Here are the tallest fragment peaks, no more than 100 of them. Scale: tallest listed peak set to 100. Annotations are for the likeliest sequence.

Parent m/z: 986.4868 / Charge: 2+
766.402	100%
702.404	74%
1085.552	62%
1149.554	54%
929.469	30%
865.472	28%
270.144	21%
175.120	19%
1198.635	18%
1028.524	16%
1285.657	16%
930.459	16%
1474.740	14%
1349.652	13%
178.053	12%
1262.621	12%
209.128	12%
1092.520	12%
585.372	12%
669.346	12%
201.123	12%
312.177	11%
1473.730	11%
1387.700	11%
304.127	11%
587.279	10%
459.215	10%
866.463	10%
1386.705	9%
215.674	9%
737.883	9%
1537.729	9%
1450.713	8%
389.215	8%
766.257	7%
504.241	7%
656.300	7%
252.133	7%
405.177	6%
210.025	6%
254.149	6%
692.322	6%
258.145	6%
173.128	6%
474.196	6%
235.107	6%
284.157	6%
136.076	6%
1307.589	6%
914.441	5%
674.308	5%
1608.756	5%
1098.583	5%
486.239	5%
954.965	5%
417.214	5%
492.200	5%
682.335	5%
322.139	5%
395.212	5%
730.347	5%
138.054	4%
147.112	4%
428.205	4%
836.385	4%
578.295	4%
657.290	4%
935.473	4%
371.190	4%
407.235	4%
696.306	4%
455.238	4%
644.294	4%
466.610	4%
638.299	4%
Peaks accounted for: 136.08 (immonium Y), 173.13 (a2), 175.12 (y1), 201.12 (b2), 258.15 (internal SLG), 270.14 (b3-H2O), 304.13 (internal SSF-H2O), 312.18 (y2), 322.14 (internal SSF), 395.21 (y3-CH4SO), 417.21 (b4-H2O), 459.22 (y3), 504.24 (b5-H2O), 669.35 (y5), 692.32 (b7-H2O), 702.40 (y6-CH4SO), 766.40 (y6), 929.47 (y7), 1028.52 (y8-CH4SO), 1085.55 (y9-CH4SO), 1092.52 (y8), 1149.55 (y9), 1198.64 (y10-CH4SO), 1262.62 (y10), 1285.66 (y11-CH4SO), 1349.65 (y11), 1386.71 (y12-CH4SO), 1387.70 (y12-CH4SO M+1), 1450.71 (y12), 1537.73 (y13)
Shortlist:
1) LSSFSTSLGYYPPIM(+15.99)HR [99%]
Mods: oxidation on M15; Elemental formula: C90H134N22O26S; Theoretical neutral mass: 1970.9560 Da; Bonds covered: 13 of 16; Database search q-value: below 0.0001; Measured neutral mass: 1970.959 Da; Order not shown by the fragments: L1-S2, S3-F4, P13-I14

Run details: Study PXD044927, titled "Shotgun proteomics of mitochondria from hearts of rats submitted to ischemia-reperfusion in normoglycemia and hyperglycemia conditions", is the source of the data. The sample is from Rattus norvegicus. Recorded for this sample: material: cardiac mitochondria; treatment: ex vivo ischemia-reperfusion; medium: hyperglycemic Krebs-Henseleit buffer. The enzyme used for digestion was trypsin. Mass spectrometer used: Q Exactive HF.